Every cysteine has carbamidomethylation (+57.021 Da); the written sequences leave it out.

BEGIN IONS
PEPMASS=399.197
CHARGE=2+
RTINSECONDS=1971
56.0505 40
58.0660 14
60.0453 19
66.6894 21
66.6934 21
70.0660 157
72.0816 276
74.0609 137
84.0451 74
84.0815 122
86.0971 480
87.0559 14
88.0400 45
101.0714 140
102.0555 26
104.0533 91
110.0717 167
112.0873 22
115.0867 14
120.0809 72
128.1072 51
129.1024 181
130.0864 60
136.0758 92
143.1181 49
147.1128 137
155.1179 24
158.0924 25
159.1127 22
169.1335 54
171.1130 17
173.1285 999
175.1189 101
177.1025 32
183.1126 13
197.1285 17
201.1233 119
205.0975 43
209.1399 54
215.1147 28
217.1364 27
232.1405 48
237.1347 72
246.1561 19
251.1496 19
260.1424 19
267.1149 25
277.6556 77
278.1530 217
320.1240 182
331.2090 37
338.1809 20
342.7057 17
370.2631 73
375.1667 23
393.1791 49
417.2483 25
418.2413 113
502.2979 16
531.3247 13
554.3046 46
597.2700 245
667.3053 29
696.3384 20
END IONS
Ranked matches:
1) TVGFDMK (confident)
Calculated mass: 796.3789 Da
Organism: Myxococcus xanthus
Marked peaks: 72.0816 [imm(V)] | 74.0609 [a1] | 84.0815 [imm(K-NH3)] | 88.0400 [imm(D)] | 104.0533 [imm(M)] | 120.0809 [imm(F)] | 129.1024 [y1-H2O] | 130.0864 [y1-NH3] | 147.1128 [y1] | 173.1285 [a2] | 177.1025 [int GF-CO] | 183.1126 [b2-H2O] | 201.1233 [b2] | 205.0975 [int GF] | 260.1424 [y2-H2O] | 278.1530 [y2] | 320.1240 [int GFD] | 375.1667 [y3-H2O] | 393.1791 [y3] | 597.2700 [y5] | 696.3384 [y6]

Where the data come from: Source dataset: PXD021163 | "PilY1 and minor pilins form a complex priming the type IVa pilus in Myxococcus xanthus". The sample was obtained from Myxococcus xanthus DK 1622. Sample conditions: strain: DK1622 derivative. Digestion: trypsin. Acquired on Q Exactive.